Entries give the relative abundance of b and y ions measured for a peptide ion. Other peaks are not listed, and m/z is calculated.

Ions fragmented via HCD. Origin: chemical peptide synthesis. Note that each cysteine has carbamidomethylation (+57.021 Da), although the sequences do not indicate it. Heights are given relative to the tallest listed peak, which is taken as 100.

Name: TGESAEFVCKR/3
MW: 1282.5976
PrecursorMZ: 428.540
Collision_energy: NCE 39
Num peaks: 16
159.076 100 b2
175.119 65 y1
232.126 3 y3++
281.660 6 y4++
288.119 23 b3
303.214 19 y2
355.194 17 y5++
419.716 5 y6++
455.234 5 y7++
463.245 85 y3
498.750 5 y8++
562.313 76 y4
709.381 96 y5
838.424 52 y6
909.461 20 y7
996.493 19 y8

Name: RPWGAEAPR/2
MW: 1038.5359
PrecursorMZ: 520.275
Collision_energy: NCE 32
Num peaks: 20
175.119 35 y1
254.161 8 b2
272.172 13 y2
343.209 60 y3
349.174 2 b6++
384.693 2 b7++
393.698 2 y7++
433.219 2 b8++
440.240 2 b3
442.225 25 y8++
472.251 3 y4
497.262 5 b4
543.289 4 y5
568.299 6 b5
600.310 23 y6
697.342 74 b6
768.379 55 b7
786.389 28 y7
865.432 14 b8
883.442 100 y8

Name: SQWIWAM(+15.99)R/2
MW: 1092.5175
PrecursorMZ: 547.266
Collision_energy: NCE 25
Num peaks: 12
175.119 3 y1
216.098 84 b2
322.154 4 y2
393.191 18 y3
402.177 40 b3
439.721 12 y6++
503.750 1 y7++
515.261 20 b4
579.271 75 y4
692.355 48 y5
701.341 2 b5
878.434 100 y6

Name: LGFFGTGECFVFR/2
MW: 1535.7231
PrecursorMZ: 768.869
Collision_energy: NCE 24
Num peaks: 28
171.113 5 b2
175.119 9 y1
318.181 45 b3
322.187 25 y2
421.256 9 y3
465.250 9 b4
508.237 3 y8++
522.271 5 b5
536.748 2 y9++
568.324 6 y4
610.282 34 y10++
623.319 4 b6
680.340 1 b7
683.816 22 y11++
712.327 6 y12++
728.355 19 y5
809.383 2 b8
857.397 11 y6
914.419 56 y7
969.413 1 b9
1015.467 31 y8
1072.488 100 y9
1116.482 2 b10
1215.550 4 b11
1219.556 33 y10
1362.619 2 b12
1366.625 3 y11
1423.646 3 y12